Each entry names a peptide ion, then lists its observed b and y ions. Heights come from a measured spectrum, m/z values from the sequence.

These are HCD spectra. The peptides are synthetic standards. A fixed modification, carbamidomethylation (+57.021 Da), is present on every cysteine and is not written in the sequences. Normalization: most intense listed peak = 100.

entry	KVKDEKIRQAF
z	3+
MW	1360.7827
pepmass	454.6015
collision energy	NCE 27
               No.            peak_mz relative abundance         assignment
---------------------------------------------------------------------------
                 1           166.0863                 26                 y1
                 2           228.1707                  5                 b2
                 3           237.1234                  5                 y2
                 4           300.6712                  1             b5(2+)
                 5           317.6872                  1             y5(2+)
                 6           356.2656                  2                 b3
                 7           364.7187                  8             b6(2+)
                 8           365.1819                  1                 y3
                 9           381.7347                  9             y6(2+)
                10           421.2607                  3             b7(2+)
                11           446.2560                100             y7(2+)
                12           471.2926                 33                 b4
                13           499.3113                  4             b8(2+)
                14           503.7694                  7             y8(2+)
                15           521.2831                 20                 y4
                16           563.3406                  6             b9(2+)
                17           567.8170                 53             y9(2+)
                18           598.8591                 27            b10(2+)
                19           600.3351                  7                 b5
                20           617.3511                 72            y10(2+)
                21           634.3671                 32                 y5
                22           728.4301                  2                 b6
                23           762.4621                  3                 y6
                24           891.5047                  3                 y7
                25          1006.5316                  6                 y8

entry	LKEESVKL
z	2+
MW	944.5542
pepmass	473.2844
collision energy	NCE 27
               No.            peak_mz relative abundance         assignment
---------------------------------------------------------------------------
                 1           132.1019                 12                 y1
                 2           242.1863                 33                 b2
                 3           260.1969                 35                 y2
                 4           359.2653                  5                 y3
                 5           371.2289                 10                 b3
                 6           407.7371                 12             b7(2+)
                 7           416.7424                 92             y7(2+)
                 8           446.2973                 11                 y4
                 9           500.2715                  5                 b4
                10           575.3399                 16                 y5
                11           587.3035                  4                 b5
                12           686.3719                 41                 b6
                13           704.3825                100                 y6
                14           814.4669                  8                 b7
                15           832.4775                 23                 y7

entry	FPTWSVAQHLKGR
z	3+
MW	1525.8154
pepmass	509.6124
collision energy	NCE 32
               No.            peak_mz relative abundance         assignment
---------------------------------------------------------------------------
                 1           175.1190                 19                 y1
                 2           232.1404                 14                 y2
                 3           245.1284                 20                 b2
                 4           305.6928                 11             y5(2+)
                 5           346.1761                  8                 b3
                 6           360.2354                 25                 y3
                 7           369.7221                  3             y6(2+)
                 8           405.2407                 19             y7(2+)
                 9           454.7749                 17             y8(2+)
                10           473.3195                 26                 y4
                11           498.2909                 82             y9(2+)
                12           532.2554                  2                 b4
                13           591.3306                100            y10(2+)
                14           610.3784                 25                 y5
                15           641.8544                 96            y11(2+)
                16           648.3484                  2            b11(2+)
                17           690.3807                 28            y12(2+)
                18           738.4370                 13                 y6
                19           809.4741                 32                 y7
                20           908.5425                  9                 y8
                21           995.5745                 30                 y9
                22          1181.6538                  3                y10

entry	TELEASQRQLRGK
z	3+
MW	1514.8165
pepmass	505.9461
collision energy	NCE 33
               No.            peak_mz relative abundance         assignment
---------------------------------------------------------------------------
                 1           147.1128                  1                 y1
                 2           204.1343                  1                 y2
                 3           231.0975                 26                 b2
                 4           344.1816                  2                 b3
                 5           360.2354                  1                 y3
                 6           379.2432                  1             y6(2+)
                 7           443.2725                  1             y7(2+)
                 8           473.2242                  1                 b4
                 9           473.3195                  1                 y4
                10           486.7885                  4             y8(2+)
                11           522.3071                 20             y9(2+)
                12           586.8284                 34            y10(2+)
                13           643.3704                100            y11(2+)
                14           656.8521                  4            b11(2+)
                15           685.3628                  1            b12(2+)
                16           707.8917                 13            y12(2+)
                17          1156.5957                  1                b10

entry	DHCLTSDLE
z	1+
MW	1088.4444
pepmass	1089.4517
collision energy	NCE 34
               No.            peak_mz relative abundance         assignment
---------------------------------------------------------------------------
                 1           253.0931                 82                 b2
                 2           261.1445                  2                 y2
                 3           413.1238                100                 b3
                 4           526.2078                 26                 b4
                 5           627.2555                 11                 b5
                 6           714.2875                  4                 b6
                 7           829.3145                 25                 b7
                 8           837.3658                  2                 y7
                 9           942.3986                  6                 b8
                10           974.4247                  2                 y8